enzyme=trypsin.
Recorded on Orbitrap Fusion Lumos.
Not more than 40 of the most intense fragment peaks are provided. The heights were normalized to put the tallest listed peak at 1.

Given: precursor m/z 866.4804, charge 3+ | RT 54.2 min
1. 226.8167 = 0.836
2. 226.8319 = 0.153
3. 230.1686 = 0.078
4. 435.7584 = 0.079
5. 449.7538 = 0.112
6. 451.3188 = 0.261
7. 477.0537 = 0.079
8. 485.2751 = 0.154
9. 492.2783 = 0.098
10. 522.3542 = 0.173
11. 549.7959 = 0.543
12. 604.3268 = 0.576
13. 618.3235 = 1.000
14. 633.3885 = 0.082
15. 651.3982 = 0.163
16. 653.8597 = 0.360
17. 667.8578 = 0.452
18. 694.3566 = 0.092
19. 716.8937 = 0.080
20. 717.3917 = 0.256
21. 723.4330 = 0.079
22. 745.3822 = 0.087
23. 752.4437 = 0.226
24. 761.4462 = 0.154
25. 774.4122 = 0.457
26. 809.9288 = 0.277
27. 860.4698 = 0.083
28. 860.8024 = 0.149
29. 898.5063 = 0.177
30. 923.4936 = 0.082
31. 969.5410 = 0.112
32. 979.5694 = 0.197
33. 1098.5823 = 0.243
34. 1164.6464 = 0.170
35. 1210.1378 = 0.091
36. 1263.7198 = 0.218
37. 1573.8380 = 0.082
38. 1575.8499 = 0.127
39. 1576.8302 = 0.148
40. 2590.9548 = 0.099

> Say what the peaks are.
451.3188 -> y1 | 522.3542 -> y2 | 651.3982 -> y3 | 752.4437 -> y4 | 979.5694 -> y6 | 1164.6464 -> y8 | 1263.7198 -> y9 | 633.3885 -> b3 | 761.4462 -> b4 | 898.5063 -> b5 | 449.7538 -> b5^2+ | 969.5410 -> b6 | 485.2751 -> b6^2+ | 1098.5823 -> b7 | 549.7959 -> b7^2+ | 618.3235 -> b8^2+ | 667.8578 -> b9^2+ | 717.3917 -> b10^2+ | 774.4122 -> b11^2+ | 809.9288 -> b12^2+ | 923.4936 -> b14^2+ | 860.4698 -> p-H2O^3+ | 860.8024 -> p-NH3^3+

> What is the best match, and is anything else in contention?
[+304.2071]-QVTQHAEHVVNALNTEAK[+304.2071] (near certain, 98%)

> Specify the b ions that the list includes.
b3, b4, b5, b6, b7, b8, b9, b10, b11, b12 and b14.